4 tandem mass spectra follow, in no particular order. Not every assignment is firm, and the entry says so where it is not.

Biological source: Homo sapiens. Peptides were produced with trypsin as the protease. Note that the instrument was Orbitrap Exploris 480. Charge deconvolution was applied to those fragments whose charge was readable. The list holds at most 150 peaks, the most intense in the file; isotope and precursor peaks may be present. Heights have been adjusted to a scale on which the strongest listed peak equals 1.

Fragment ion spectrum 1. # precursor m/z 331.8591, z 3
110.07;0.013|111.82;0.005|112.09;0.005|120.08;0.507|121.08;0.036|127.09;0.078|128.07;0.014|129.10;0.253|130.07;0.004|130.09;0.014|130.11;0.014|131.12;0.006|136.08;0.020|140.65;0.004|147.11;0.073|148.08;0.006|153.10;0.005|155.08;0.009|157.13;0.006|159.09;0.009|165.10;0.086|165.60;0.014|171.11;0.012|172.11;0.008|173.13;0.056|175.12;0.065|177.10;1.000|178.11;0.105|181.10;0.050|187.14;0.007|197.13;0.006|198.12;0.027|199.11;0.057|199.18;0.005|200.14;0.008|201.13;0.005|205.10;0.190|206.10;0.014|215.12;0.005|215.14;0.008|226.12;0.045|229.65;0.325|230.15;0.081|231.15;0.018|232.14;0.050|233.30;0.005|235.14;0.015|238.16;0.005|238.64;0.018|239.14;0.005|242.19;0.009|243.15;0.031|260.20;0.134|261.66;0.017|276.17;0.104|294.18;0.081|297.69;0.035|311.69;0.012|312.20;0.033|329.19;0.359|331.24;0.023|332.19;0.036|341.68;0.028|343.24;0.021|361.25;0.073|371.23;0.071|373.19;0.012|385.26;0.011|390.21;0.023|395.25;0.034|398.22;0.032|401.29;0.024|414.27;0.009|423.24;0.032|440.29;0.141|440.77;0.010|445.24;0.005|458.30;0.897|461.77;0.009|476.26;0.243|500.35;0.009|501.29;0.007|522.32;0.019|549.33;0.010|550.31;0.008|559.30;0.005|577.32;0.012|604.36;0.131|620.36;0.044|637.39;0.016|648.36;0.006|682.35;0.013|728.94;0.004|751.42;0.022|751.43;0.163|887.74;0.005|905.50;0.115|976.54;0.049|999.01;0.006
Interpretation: AK[Carbamyl]FKFPGR (tentative); [Carbamyl]-AKFKFPGR (doubtful)
Localization is not certain.
Peak assignments under the best match:
112.09,R-NH3 immonium
120.08,F immonium
121.08,F immonium M+1
165.10,y3²⁺
165.60,y3²⁺ M+1
175.12,y1
215.12,y2-NH3
226.12,b2-NH3
232.14,y2
238.64,y4²⁺
239.14,y4²⁺ M+1
243.15,b2
329.19,y3
373.19,b3-NH3
390.21,b3
423.24,int FKF
461.77,y7²⁺
476.26,y4
501.29,b4-NH3
604.36,y5
648.36,b5-NH3
751.42,y6
905.50,y7-NH3

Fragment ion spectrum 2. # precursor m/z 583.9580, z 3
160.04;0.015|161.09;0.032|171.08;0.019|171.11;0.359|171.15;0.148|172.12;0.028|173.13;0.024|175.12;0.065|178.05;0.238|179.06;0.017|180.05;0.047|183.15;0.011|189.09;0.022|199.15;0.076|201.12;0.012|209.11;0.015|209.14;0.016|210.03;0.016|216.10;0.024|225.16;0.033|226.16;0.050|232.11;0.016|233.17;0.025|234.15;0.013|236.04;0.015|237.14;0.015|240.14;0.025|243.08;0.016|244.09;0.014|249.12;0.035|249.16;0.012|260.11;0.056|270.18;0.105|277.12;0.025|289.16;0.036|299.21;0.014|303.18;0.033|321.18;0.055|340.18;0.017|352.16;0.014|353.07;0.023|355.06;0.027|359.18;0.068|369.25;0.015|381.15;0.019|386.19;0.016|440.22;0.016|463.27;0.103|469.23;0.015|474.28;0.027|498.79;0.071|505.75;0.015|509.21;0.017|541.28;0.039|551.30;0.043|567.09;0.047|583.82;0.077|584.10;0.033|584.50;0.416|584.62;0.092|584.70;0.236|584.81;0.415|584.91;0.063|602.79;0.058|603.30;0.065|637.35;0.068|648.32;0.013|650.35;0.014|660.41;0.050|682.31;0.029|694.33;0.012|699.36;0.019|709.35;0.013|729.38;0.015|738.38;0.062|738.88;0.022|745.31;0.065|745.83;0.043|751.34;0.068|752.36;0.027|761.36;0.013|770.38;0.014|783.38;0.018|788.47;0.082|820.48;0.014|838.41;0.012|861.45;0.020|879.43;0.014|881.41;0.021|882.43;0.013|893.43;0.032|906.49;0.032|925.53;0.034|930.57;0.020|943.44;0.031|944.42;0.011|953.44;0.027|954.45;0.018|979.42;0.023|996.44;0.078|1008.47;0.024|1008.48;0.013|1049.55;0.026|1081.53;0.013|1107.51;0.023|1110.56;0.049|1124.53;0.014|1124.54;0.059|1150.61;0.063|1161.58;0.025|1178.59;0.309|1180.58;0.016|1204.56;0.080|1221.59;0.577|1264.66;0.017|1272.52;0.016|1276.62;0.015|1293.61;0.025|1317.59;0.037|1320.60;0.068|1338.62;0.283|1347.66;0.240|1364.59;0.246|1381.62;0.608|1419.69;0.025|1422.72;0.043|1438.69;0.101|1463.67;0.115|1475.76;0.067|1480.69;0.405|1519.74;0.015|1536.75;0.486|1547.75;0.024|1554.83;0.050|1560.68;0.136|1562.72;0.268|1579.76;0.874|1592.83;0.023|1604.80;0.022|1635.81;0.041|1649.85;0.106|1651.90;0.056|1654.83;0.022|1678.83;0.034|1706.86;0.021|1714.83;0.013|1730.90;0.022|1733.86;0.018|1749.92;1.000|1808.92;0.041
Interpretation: AVVVC[Carbamidomethyl]PKDEDYK[Carbamyl]QR (fairly confident)
Peak assignments:
171.11,b2
171.15,int VV-CO
172.12,b2 M+1
175.12,y1
199.15,int VV
226.16,int PK
232.11,int VC[Carbamidomethyl]-CO
260.11,int VC[Carbamidomethyl]
270.18,b3
303.18,y2
359.18,int VVC[Carbamidomethyl]
369.25,b4
386.19,int C[Carbamidomethyl]PK
474.28,y3
602.79,y9-NH3²⁺
637.35,y4
682.31,y10-H2O²⁺
881.41,y6
979.42,y7-NH3
996.44,y7
1107.51,y8-NH3
1124.54,y8
1204.56,y9-NH3
1221.59,y9
1364.59,y10-NH3
1381.62,y10
1463.67,y11-NH3
1480.69,y11
1562.72,y12-NH3
1579.76,y12
1678.83,y13

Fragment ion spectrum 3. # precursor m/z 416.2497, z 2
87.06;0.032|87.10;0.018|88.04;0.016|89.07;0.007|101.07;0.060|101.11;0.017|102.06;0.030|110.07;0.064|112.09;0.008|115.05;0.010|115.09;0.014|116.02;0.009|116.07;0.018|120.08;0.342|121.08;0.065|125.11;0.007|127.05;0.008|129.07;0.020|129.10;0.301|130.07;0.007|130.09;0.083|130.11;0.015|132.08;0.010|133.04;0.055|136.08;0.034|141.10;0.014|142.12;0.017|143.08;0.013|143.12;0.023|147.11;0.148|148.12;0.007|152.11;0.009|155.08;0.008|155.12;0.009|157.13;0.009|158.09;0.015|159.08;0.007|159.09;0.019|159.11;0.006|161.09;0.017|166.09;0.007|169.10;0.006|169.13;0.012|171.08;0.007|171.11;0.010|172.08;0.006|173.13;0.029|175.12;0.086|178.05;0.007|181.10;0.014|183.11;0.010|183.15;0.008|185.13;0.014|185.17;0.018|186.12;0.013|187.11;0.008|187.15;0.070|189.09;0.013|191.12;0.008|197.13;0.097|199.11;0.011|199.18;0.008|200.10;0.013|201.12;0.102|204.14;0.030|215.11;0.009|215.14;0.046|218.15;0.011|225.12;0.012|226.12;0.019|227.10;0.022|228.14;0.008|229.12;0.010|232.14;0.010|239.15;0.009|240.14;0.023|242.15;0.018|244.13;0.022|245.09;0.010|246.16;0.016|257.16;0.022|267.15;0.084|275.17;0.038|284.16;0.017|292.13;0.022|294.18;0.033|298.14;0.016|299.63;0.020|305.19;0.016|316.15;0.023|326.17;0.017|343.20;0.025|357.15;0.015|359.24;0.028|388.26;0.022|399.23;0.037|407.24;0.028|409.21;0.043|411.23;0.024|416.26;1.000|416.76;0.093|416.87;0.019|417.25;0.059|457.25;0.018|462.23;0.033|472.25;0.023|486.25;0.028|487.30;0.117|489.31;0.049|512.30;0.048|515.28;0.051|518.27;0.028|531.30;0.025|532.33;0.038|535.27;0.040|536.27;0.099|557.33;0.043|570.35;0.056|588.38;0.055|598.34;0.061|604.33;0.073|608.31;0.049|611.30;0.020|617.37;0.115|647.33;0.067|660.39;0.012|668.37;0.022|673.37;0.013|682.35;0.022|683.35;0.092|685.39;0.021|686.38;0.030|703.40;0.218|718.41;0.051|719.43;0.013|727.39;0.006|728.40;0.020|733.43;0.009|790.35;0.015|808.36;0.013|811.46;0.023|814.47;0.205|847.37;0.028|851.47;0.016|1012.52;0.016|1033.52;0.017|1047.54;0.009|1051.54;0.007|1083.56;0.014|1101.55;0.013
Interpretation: KDVTLQK (confident)
Peak assignments:
88.04,D immonium
101.07,Q immonium
101.11,a1
129.10,y1-H2O
130.09,y1-NH3
130.11,y1-H2O M+1
147.11,y1
148.12,y1 M+1
226.12,b2-H2O
227.10,b2-NH3
244.13,b2
257.16,y2-H2O
275.17,y2
298.14,int DVT-H2O
316.15,int DVT
326.17,b3-NH3
343.20,b3
388.26,y3
489.31,y4
557.33,b5
588.38,y5
668.37,b6-NH3
685.39,b6
686.38,y6-NH3
703.40,y6

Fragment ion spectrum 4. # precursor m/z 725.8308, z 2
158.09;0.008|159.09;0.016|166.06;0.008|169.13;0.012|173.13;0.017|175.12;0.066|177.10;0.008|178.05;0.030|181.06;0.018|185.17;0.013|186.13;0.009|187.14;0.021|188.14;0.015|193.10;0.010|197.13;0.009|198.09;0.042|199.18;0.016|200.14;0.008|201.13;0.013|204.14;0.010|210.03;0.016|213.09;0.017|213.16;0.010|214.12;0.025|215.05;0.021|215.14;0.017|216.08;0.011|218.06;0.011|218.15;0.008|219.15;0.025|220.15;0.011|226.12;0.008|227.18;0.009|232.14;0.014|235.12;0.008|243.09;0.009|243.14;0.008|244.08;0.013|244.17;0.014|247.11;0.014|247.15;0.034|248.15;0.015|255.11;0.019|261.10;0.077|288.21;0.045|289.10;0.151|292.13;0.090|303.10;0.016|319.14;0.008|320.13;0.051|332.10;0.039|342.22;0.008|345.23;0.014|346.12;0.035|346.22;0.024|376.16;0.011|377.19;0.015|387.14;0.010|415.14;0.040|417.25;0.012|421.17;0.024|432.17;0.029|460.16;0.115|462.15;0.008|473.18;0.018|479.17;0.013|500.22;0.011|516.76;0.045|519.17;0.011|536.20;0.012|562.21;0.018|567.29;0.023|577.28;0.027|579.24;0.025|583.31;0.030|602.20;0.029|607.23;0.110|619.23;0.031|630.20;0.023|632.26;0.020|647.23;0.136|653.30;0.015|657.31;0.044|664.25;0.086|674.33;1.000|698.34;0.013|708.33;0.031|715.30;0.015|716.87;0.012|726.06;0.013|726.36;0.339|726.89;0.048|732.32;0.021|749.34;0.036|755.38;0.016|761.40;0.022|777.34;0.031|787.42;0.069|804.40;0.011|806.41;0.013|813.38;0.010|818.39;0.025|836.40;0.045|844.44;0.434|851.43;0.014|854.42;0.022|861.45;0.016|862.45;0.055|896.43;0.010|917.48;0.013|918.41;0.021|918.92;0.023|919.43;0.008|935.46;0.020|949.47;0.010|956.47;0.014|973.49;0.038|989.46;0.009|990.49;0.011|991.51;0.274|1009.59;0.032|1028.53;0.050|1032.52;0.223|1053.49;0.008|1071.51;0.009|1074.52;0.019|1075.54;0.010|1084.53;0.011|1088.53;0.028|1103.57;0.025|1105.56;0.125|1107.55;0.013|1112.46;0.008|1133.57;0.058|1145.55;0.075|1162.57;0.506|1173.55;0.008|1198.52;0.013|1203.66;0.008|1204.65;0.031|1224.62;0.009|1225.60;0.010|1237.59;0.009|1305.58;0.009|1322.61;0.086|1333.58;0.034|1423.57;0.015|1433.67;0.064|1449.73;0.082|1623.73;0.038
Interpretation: [Carbamidomethyl]-AC[Carbamidomethyl]GNFGIPC[Carbamidomethyl]ELR (fairly confident)
Peak assignments:
158.09,y1-NH3
175.12,y1
215.14,int EL-CO
218.06,int C[Carbamidomethyl]G
243.14,int EL
261.10,a2
288.21,y2
289.10,b2
319.14,int GNF
332.10,int C[Carbamidomethyl]GN
346.12,b3
376.16,int GNFG
417.25,y3
432.17,a4
460.16,b4
479.17,int C[Carbamidomethyl]GNF
500.22,int IPC[Carbamidomethyl]E
577.28,y4
579.24,a5
607.23,b5
647.23,b6-NH3
657.31,y5-NH3
664.25,b6
674.33,y5
749.34,a7
777.34,b7
787.42,y6
844.44,y7
991.51,y8
1088.53,y9-NH3
1105.56,y9
1145.55,y10-NH3
1162.57,y10
1305.58,y11-NH3
1322.61,y11